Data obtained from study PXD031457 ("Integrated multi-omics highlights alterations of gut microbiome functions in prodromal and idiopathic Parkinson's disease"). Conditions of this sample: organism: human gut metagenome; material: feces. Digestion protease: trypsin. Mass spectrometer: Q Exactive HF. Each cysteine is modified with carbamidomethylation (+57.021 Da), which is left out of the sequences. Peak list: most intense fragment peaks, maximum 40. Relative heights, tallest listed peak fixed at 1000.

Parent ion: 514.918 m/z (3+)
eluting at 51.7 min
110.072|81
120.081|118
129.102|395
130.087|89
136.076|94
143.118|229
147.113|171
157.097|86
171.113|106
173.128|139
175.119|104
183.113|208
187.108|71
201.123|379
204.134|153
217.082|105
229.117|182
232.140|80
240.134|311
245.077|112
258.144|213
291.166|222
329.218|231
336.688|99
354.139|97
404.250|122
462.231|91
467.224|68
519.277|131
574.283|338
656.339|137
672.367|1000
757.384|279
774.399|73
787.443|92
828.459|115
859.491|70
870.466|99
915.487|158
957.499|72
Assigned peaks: {"147.113": "y1", "204.134": "y2", "404.250": "y4", "519.277": "y5", "656.339": "y6", "757.384": "y7", "870.466": "y8", "957.499": "y9", "229.117": "b2", "129.102": "y1-18", "130.087": "y1-17", "187.108": "y2-17", "201.123": "a2", "240.134": "int(VTG-18)", "258.144": "int(VTG)", "354.139": "int(THD)", "467.224": "int(ITHD)", "110.072": "H immonium"}
Putative peptide: LDENNSITHDVTGK, probability 0.99
PTMs: none | Formula: C63H103N19O26 | Theoretical neutral mass: 1541.7322 Da | Explained intensity: 44% | Backbone bonds with an ion: 9 of 13 | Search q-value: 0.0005